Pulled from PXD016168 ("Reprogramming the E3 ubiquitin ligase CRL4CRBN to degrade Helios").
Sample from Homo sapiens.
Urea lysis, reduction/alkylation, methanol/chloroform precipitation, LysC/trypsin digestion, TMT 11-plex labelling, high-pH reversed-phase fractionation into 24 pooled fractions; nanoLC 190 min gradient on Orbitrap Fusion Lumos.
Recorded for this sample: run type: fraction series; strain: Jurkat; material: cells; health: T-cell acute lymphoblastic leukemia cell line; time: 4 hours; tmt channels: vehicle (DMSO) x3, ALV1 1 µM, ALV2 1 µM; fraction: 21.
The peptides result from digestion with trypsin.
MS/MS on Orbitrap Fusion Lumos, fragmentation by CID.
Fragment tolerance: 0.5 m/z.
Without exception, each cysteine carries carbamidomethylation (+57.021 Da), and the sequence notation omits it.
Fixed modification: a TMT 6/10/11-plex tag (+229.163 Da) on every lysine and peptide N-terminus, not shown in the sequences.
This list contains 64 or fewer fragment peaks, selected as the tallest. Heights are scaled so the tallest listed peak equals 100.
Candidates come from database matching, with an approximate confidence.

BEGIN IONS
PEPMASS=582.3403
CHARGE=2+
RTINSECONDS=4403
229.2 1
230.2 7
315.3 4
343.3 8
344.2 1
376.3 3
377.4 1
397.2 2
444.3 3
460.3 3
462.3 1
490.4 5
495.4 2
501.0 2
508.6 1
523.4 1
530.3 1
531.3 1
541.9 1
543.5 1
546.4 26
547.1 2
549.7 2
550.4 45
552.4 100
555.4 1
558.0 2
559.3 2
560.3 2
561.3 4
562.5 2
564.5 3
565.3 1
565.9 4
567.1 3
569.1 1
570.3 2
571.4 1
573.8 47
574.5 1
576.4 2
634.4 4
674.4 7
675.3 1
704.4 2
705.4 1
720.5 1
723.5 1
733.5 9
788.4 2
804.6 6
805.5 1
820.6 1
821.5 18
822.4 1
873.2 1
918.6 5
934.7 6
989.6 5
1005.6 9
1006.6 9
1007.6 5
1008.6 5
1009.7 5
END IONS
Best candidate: LFSGVANAR, 99%
Mass error: -0.1 ppm
Intensity explained: 30%
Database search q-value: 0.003
Protein's organism: Homo sapiens
Explained peaks:
  315.3 a1
  343.3 b1
  490.4 b2
  559.3 b3-H2O
  573.8 precursor-H2O²⁺
  634.4 b4
  674.4 y7
  675.3 y7 isotope
  733.5 b5
  804.6 b6
  805.5 b6 isotope
  821.5 y8
  822.4 y8 isotope
  918.6 b7
  989.6 b8